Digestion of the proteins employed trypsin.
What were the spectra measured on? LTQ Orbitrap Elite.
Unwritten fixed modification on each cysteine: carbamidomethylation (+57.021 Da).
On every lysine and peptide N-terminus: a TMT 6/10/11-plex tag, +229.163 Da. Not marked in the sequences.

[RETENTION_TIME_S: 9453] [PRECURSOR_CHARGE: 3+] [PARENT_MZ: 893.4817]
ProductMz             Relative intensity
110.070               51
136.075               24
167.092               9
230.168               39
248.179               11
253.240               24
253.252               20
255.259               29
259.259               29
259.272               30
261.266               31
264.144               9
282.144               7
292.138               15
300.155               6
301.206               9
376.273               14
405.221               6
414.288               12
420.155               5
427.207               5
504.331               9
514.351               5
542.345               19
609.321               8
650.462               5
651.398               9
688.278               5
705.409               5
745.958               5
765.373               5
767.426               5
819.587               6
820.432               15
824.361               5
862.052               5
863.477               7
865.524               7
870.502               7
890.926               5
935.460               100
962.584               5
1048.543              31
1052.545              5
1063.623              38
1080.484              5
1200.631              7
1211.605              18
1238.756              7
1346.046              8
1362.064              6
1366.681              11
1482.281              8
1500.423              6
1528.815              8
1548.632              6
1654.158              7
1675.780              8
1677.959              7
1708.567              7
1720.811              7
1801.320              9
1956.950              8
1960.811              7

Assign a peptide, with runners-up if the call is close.
ALQYDDLYPGHIPTTLFQK
Match confidence: 0.99
Could also be: none close

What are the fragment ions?
935.460 [b_6+], 110.070 [Imm-H], 230.168 [cleaved tag], 1063.623 [y_7+], 1048.543 [b_7+], 136.075 [Imm-Y], 542.345 [b_3+], 1211.605 [b_8+], 292.138 [int. PGH], 820.432 [b_5+], 376.273 [y_1+], 414.288 [b_2+], 651.398 [y_3+], 504.331 [y_2+], 301.206 [b_1+], 282.144 [int. PTT-H2O], 865.524 [y_5+], 405.221 [int. PGHI], 300.155 [int. PTT], 514.351 [a_3+], 705.409 [b_4+]

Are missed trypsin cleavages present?
No site was missed.

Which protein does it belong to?
Ubiquinone biosynthesis protein COQ4 homolog, mitochondrial (MGAL_10B058504, A0A8B6CL39), residues 49 to 67.

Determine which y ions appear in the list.
y1, y2, y3, y5 and y7.